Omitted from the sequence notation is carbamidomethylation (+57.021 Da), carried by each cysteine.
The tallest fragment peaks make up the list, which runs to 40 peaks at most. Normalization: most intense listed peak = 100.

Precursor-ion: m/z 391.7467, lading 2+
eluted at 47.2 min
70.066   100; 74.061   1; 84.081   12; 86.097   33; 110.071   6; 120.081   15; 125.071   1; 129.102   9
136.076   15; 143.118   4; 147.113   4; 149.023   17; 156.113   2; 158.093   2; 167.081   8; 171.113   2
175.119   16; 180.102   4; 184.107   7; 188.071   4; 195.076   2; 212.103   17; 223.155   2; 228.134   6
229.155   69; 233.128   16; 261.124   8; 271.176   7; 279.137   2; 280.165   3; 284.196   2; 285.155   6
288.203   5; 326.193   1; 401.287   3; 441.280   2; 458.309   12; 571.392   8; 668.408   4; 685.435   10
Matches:
- PNLGIIR (confidence 99%)
Calculated mass: 781.4810 Da | Error: -2.8 ppm | Intensity explained: 55% | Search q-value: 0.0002 | Precursor neutral mass: 781.479 Da | Order taken from the database: none
Peak assignments:
- 70.066: imm P
- 86.097: imm L/I
- 212.103: b2
- 175.119: y1
- 458.309: y4
- 685.435: y6
- 571.392: y5
- 271.176: y2-NH3
- 184.107: a2
- 228.134: int. NL
- 285.155: int. NLG
- 288.203: y2
- 668.408: y6-NH3
- 143.118: int. LG-CO
- 401.287: y3
- 195.076: b2-NH3
- 158.093: y1-NH3
- 284.196: int. LGI
- 171.113: int. LG
- 441.280: y4-NH3

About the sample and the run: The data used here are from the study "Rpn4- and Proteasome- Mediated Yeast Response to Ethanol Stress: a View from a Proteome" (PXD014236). Source organism: Saccharomyces cerevisiae. Recorded for this sample: medium: YPD. For digestion, trypsin was used. The mass spectrometer was Q Exactive HF.